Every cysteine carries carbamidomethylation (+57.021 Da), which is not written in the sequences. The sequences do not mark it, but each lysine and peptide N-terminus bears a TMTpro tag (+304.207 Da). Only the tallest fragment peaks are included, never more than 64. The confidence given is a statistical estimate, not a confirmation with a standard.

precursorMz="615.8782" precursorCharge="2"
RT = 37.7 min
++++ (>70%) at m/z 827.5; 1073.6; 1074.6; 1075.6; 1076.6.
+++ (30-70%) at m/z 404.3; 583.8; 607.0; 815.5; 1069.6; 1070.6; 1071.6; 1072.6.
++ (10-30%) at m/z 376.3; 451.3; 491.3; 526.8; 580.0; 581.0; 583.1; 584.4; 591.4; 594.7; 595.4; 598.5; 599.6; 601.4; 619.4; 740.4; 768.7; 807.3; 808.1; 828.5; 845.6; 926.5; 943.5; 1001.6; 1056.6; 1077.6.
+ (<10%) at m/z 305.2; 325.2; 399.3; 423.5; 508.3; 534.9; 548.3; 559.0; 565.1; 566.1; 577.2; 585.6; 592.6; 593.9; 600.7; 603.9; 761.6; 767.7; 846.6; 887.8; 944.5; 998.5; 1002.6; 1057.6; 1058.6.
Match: VSQPVQLR (near certain, 99%)
Modifications: only the fixed ones
Chemical formula: C48[13C]7H96N14[15N]2O15
Calculated mass: 1229.7417 Da
Error: +0.2 ppm
Share of listed intensity explained: 29%
Backbone bonds with an ion: 6 of 7
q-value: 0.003
Protein: Kinesin-like protein KIF1B (KIF1B, O60333)
Species: Homo sapiens
Residues the ladder does not order: P4-V5
Peaks accounted for: y7 at 827.5 | b1 at 404.3 | prec-H2O 2+ at 607.0 | b5 at 815.5 | b7 at 1056.6 | y7 isotope at 828.5 | b6 at 943.5 | a1 at 376.3 | b3-H2O at 601.4 | b2 at 491.3 | a3 at 591.4 | y6 at 740.4 | b3 at 619.4 | b6-NH3 at 926.5 | y3-NH3 at 399.3 | b7 isotope at 1057.6 | b6 isotope at 944.5

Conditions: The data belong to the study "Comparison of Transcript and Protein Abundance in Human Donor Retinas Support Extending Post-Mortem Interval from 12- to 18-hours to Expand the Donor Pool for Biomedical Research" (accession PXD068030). Sample: Homo sapiens. Proteins were subjected to digestion with trypsin. How were the spectra acquired? On Orbitrap Eclipse, using CID. Low-resolution MS/MS; allow 0.5 m/z on fragment masses.